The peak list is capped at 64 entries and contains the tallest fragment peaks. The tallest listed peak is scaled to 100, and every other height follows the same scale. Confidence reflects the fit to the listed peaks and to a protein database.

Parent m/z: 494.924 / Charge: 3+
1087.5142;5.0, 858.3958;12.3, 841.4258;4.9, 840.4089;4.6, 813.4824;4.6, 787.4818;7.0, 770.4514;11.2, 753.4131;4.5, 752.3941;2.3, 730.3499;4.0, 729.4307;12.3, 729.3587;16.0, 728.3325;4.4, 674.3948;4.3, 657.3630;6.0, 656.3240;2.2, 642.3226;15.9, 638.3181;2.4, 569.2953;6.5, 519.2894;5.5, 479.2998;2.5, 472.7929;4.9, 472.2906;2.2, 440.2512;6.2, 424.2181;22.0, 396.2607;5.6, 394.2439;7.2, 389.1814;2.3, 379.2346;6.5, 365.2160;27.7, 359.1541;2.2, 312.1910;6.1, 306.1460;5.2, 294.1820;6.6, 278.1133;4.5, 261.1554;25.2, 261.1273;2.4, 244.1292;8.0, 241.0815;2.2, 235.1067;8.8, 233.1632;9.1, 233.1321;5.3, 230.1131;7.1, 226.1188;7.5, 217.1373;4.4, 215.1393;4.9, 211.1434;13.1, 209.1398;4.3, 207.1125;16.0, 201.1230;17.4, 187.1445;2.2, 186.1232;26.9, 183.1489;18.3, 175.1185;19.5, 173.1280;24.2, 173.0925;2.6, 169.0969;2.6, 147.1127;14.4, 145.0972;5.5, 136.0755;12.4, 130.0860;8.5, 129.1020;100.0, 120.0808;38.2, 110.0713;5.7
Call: GKPLTQESFAYNK
Confidence: almost certain, 99%
Modifications: none | Chemical formula: C67H103N17O21 | Backbone bonds with an ion: 8 of 12 | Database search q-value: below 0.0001 | Source protein: GH18 domain-containing protein (100117036, A0A7M7G3R0) | Organism: Nasonia vitripennis | Neutral mass: 1481.750 Da | Order not fixed by the main ion series: G1-K2, P3-L4, T5-Q6, F9-A10
Identified fragments:
  129.1020 y1-H2O
  120.0808 imm. F
  186.1232 b2
  261.1554 y2
  424.2181 y3
  729.3587 y6
  642.3226 y5
  147.1127 y1
  136.0755 imm. Y
  858.3958 y7
  130.0860 y1-NH3
  244.1292 y2-NH3
  294.1820 int(PLT-H2O)
  379.2346 b4-NH3
  569.2953 int(PLTQE)
  440.2512 int(PLTQ)
  312.1910 int(PLT)
  396.2607 b4
  306.1460 int(SFA)
  1087.5142 y9
  169.0969 b2-NH3
  479.2998 b5-H2O
  359.1541 int(TQE)
  656.3240 int(PLTQES)

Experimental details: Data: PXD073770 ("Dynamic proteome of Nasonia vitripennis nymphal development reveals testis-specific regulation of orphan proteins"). The sample originates from Nasonia vitripennis. Protein cleavage by trypsin. Instrument of acquisition: Q Exactive HF.